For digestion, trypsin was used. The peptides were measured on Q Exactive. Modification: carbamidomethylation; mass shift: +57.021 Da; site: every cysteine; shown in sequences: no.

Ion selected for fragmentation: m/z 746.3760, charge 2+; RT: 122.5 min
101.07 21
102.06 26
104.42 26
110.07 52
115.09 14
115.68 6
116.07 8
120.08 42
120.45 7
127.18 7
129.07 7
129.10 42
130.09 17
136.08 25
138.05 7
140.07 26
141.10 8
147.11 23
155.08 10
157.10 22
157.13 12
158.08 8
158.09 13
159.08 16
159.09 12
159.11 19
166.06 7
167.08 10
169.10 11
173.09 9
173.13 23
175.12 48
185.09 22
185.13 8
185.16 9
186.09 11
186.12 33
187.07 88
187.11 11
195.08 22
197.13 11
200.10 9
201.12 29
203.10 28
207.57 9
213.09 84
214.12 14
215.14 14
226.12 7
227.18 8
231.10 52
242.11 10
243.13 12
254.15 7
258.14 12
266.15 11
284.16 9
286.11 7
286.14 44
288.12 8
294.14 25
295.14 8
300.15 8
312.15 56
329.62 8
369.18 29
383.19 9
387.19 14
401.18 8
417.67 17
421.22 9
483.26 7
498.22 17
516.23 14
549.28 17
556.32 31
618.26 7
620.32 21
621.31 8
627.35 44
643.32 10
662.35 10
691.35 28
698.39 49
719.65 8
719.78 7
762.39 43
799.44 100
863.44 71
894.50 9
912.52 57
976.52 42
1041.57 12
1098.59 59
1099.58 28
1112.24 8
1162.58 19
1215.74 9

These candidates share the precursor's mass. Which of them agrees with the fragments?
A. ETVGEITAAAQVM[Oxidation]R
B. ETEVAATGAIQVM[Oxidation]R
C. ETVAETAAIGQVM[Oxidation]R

Final answer: A, ETVGEITAAAQVM[Oxidation]R.

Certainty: almost certain, 99%
Fragment annotation: 101.07 = immonium Q, 102.06 = a1, 158.09 = y1-NH3, 175.12 = y1, 203.10 = a2, 213.09 = b2-H2O, 214.12 = AAA internal, 231.10 = b2, 258.14 = TVG internal, 286.14 = VGE internal, 300.15 = GEI internal, 312.15 = b3-H2O, 369.18 = b4-H2O, 387.19 = b4, 421.22 = y3, 498.22 = b5-H2O, 516.23 = b5, 549.28 = y4, 556.32 = y5-CH4SO, 620.32 = y5, 627.35 = y6-CH4SO, 691.35 = y6, 698.39 = y7-CH4SO, 762.39 = y7, 799.44 = y8-CH4SO, 863.44 = y8, 912.52 = y9-CH4SO, 976.52 = y9, 1041.57 = y10-CH4SO, 1098.59 = y11-CH4SO, 1162.58 = y11